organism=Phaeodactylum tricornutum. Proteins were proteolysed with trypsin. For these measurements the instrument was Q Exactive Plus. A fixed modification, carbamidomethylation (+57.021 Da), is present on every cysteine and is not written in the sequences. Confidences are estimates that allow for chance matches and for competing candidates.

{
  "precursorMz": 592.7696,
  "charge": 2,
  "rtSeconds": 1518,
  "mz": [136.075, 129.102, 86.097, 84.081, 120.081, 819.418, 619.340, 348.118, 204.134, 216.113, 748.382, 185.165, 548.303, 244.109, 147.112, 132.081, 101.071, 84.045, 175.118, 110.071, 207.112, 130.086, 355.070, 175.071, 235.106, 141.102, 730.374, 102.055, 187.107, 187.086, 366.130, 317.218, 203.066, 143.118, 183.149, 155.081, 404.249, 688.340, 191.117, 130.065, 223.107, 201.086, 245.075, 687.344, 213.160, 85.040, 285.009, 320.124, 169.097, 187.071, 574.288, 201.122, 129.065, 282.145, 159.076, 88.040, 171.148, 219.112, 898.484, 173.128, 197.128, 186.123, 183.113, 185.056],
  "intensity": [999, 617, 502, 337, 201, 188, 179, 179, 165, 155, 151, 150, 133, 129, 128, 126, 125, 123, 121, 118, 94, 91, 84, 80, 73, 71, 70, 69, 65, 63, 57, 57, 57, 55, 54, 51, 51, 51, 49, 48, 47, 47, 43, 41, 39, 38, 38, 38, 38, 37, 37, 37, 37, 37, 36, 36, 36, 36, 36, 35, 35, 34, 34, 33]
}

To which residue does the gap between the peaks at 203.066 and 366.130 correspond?
The difference is 163.064, which corresponds to tyrosine (Y), residue mass 163.063.

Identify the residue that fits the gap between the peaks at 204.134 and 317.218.
Difference 113.084, in line with leucine or isoleucine (L/I) (residue mass 113.084).

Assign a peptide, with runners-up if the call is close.
#1 DSYAEAGSSLGK | 90%

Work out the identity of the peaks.
imm E-H2O (84.045), imm K-NH3 (84.081), imm L/I (86.097), a_1 (88.040), int AG-CO (101.071), imm E (102.055), int AG (129.065), y_1-H2O (129.102), y_1-NH3 (130.086), imm Y (136.075), y_1 (147.112), int SL-CO (173.128), a_2 (175.071), int SL-H2O (183.113), b_2-H2O (185.056), y_2-H2O (186.123), y_2-NH3 (187.107), int AE (201.086), int SL (201.122), b_2 (203.066), y_2 (204.134), int YA-CO (207.112), int YA (235.106), y_3 (317.218), b_3-H2O (348.118), b_3 (366.130), y_4 (404.249), y_6 (548.303), y_7 (619.340), y_8-H2O (730.374), y_8 (748.382), y_9 (819.418)

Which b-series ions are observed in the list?
b2 and b3.

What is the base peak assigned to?
The peak at m/z 136.075 belongs to imm Y, i.e. the immonium ion of tyrosine.

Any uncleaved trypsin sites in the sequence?
Missed sites: 0.